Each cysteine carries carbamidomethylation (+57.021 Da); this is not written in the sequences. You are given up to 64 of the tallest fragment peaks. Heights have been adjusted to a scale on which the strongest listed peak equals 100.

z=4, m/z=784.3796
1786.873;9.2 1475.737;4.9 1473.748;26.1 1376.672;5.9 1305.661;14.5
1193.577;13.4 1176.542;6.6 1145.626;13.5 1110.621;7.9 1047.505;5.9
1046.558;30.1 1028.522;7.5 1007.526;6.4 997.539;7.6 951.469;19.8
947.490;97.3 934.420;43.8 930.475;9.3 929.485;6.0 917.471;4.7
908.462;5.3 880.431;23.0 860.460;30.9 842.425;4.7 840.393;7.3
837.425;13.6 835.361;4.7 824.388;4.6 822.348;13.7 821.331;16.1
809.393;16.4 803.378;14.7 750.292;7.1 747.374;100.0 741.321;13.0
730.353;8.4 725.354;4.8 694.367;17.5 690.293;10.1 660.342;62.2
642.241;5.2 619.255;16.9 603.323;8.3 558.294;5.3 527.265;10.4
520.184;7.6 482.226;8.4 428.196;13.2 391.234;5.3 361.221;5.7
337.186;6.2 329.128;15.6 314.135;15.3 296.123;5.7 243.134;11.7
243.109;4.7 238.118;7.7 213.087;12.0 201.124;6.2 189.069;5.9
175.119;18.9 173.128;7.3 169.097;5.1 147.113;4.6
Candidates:
1) MGMEAVMALLEATPDTPACVVSLSGNQSVR | 0.99
Mass error: -0.7 ppm; Share of listed intensity explained: 70%; Observed mass: 3133.489 Da
Peak assignments: y(7) 747.374, y(9) 947.490, y(6) 660.342, b(9) 934.420, y(8) 860.460, y(10) 1046.558, y(14) 1473.748, y(1) 175.119, b(6) 619.255, b(8) 821.331, int(PAC) 329.128, int(TPD) 314.135, y(12) 1305.661, y(11) 1145.626, int(PACV) 428.196, int(PD) 213.087, int(LE) 243.134, int(PACVV) 527.265, y(17) 1786.873, y(7)-NH3 730.353, int(PDTPA) 482.226, y(5) 603.323, b(5) 520.184, int(SL-CO) 173.128, b(7) 750.292, b(11) 1176.542, int(SL) 201.124, y(9)-H2O 929.485, b(10) 1047.505, b(2) 189.069, y(3) 361.221, int(TPD-H2O) 296.123, int(PA) 169.097, int(NQ) 243.109

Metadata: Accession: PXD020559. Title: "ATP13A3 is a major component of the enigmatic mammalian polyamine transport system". Sample species: Cricetulus griseus. Recorded for this sample: strain: CHO cells; material: cells; extract: membrane fraction. The digesting enzyme was trypsin. MS used: Q Exactive HF. Multiply charged fragments may be listed at their singly charged m/z, since the data were charge-deconvoluted.